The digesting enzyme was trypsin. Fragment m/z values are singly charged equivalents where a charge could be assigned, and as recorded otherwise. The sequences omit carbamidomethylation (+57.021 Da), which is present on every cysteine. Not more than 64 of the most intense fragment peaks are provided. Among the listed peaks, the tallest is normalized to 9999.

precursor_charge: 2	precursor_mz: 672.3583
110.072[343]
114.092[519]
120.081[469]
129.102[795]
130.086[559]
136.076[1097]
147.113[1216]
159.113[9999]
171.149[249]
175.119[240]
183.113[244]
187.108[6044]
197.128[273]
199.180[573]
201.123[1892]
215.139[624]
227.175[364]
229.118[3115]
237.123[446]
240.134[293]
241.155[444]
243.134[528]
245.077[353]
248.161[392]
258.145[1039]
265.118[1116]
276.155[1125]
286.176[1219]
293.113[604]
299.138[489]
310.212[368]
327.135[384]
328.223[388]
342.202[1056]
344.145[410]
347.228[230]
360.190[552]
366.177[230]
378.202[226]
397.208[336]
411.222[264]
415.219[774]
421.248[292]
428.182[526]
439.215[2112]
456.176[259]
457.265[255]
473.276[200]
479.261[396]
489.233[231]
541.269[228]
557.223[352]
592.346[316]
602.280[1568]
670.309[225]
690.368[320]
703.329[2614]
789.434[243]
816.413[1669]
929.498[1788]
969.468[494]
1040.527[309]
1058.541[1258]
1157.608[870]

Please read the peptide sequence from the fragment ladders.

Neutral mass 1342.702 Da (precursor m/z 672.3583, 2+).

y series (read from the C-terminus; start 19.018, water plus a proton):
y1 147.113: +128.095 = K
y2 276.155: +129.042 = E
y3 439.215: +163.060 = Y
y4 602.280: +163.065 = Y
y5 703.329: +101.049 = T
y6 816.413: +113.084 = L/I
y7 929.498: +113.085 = L/I
y8 1058.541: +129.043 = E
y9 1157.608: +99.067 = V
The gap from the last y ion to the whole peptide (MH+) is 186.10, which corresponds to a gap (could be S + V, in either order)

The b series is read from the N-terminus and starts from a proton (1.007):
b2 187.108: +186.101 = a gap (could be S + V, in either order)
b3 286.176: +99.068 = V
b4 415.219: +129.043 = E

That gives (186.101 Da)VELLTYYEK; these steps do not settle the rest. L = Leu or Ile.

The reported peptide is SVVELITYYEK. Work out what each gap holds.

- SV: calculated 186.100, observed 186.101
The peptide's calculated mass is 1342.702 Da.

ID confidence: confident, 99%
Peaks accounted for:
129.102,y1-H2O
130.086,y1-NH3
136.076,immonium Y
147.113,y1
159.113,a2
187.108,b2
197.128,int(IT-H2O)
199.180,int(LI-CO)
201.123,int(VE-CO)
215.139,int(IT)
227.175,int(LI)
229.118,int(VE)
237.123,int(TY-CO)
243.134,int(EL)
258.145,y2-H2O
265.118,int(TY)
276.155,y2
286.176,b3
293.113,int(YE)
299.138,int(YY-CO)
310.212,int(LIT-H2O)
327.135,int(YY)
328.223,int(LIT)
342.202,int(VEL)
360.190,int(ITY-H2O)
378.202,int(ITY)
397.208,b4-H2O
415.219,b4
428.182,int(TYY)
439.215,y3
456.176,int(YYE)
457.265,int(ELIT)
541.269,int(ITYY)
557.223,int(TYYE)
602.280,y4
703.329,y5
816.413,y6
929.498,y7
1040.527,y8-H2O
1058.541,y8
1157.608,y9